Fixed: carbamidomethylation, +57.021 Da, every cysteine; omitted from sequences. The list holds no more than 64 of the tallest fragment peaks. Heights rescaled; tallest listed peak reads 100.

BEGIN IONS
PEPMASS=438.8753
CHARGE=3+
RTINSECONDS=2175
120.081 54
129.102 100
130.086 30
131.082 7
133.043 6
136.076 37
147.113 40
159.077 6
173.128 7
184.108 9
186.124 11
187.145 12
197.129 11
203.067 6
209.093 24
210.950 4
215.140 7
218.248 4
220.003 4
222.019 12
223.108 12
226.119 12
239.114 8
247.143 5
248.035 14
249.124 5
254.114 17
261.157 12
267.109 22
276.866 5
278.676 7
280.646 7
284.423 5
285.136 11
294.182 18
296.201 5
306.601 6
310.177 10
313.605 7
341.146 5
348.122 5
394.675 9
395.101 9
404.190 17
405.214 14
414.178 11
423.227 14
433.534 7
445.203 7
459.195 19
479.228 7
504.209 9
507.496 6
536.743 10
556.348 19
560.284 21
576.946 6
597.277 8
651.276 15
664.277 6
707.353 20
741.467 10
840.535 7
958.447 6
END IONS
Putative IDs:
  NKDSYFHEFK | 0.99
PTMs: none
Bonds covered: 8 of 9
From protein: nucleoside-diphosphate kinase (PBANKA_0104400, A0A509AAB1)
Position in protein: 702-711
Observed mass: 1313.604 Da
Order taken from the database: N1-K2
Fragment ions: 129.102 [y(1)-H2O], 120.081 [imm. F], 147.113 [y(1)], 136.076 [imm. Y], 130.086 [y(1)-NH3], 560.284 [y(4)], 707.353 [y(5)], 294.182 [y(2)], 405.214 [y(3)-H2O], 423.227 [y(3)], 226.119 [b(2)-NH3], 223.108 [b(4)++], 414.178 [FHE internal], 536.743 [y(8)++], 280.646 [y(4)++], 479.228 [y(7)++], 445.203 [b(4)], 341.146 [b(3)-NH3]

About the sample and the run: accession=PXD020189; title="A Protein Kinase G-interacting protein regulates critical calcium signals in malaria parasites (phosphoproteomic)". In terms of species, the sample is from Plasmodium berghei ANKA. The sample: strain: ANKA. The peptides come from proteins digested with trypsin. Instrument of acquisition: Orbitrap Fusion Lumos.